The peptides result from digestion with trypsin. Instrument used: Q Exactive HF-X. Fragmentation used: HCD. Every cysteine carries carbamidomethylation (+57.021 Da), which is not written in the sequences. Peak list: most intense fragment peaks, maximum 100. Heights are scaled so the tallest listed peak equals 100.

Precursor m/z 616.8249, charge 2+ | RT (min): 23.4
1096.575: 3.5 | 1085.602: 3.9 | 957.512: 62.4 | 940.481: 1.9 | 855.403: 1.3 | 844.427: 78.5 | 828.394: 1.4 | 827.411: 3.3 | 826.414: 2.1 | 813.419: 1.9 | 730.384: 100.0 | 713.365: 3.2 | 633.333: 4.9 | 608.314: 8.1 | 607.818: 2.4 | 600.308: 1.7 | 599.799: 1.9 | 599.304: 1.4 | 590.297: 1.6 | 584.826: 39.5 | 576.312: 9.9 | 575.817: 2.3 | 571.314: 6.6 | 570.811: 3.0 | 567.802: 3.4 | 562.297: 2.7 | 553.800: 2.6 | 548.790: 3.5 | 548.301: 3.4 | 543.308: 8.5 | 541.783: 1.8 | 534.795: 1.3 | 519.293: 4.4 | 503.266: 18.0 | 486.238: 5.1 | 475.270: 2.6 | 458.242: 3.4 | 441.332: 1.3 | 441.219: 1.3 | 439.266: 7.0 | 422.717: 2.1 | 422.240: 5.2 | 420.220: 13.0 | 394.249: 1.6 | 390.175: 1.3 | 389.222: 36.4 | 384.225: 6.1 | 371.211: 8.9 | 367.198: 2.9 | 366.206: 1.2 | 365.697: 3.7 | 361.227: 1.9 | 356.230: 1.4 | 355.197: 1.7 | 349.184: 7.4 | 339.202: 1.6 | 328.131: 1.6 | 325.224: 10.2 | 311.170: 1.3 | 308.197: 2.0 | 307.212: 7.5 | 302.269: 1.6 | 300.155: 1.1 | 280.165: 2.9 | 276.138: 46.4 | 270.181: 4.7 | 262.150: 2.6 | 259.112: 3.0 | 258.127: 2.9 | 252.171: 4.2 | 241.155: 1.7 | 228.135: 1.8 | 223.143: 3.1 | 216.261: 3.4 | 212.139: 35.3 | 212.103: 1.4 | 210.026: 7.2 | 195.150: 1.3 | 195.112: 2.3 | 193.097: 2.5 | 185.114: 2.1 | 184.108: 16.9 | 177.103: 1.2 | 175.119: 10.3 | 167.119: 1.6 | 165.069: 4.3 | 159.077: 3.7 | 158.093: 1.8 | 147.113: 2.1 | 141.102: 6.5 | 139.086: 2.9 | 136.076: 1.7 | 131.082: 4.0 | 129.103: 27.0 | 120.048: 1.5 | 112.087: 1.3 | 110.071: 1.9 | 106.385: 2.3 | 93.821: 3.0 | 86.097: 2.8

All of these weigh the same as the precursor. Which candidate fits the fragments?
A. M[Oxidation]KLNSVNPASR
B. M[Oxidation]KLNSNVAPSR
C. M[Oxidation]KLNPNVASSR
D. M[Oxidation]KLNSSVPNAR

Option C. Matches (b and y ions) = 13 for A, 13 for B, 16 for C and 12 for D.

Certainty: 99%
Peak labels: 86.097 is imm. L/I, 112.087 is imm. R-NH3, 120.048 is a1, 131.082 is AS-CO internal, 158.093 is y1-NH3, 159.077 is AS internal, 175.119 is y1, 184.108 is NP-CO internal, 212.103 is NP internal, 212.139 is b2-CH4SO, 228.135 is LN internal, 258.127 is b2-H2O, 259.112 is b2-NH3, 262.150 is y2, 276.138 is b2, 311.170 is PNV internal, 325.224 is b3-CH4SO, 349.184 is y3, 356.230 is KLN internal, 361.227 is a3, 365.697 is y7²⁺, 371.211 is b3-H2O, 389.222 is b3, 420.220 is y4, 422.717 is y8²⁺, 439.266 is b4-CH4SO, 475.270 is a4, 486.238 is b4-NH3, 503.266 is b4, 519.293 is y5, 534.795 is y10-NH3²⁺, 543.308 is y10²⁺, 584.826 is precursor-CH4SO²⁺, 607.818 is precursor-H2O²⁺, 608.314 is precursor-NH3²⁺, 633.333 is y6, 713.365 is y7-NH3, 730.384 is y7, 826.414 is y8-H2O, 844.427 is y8, 940.481 is y9-NH3, 957.512 is y9, 1085.602 is y10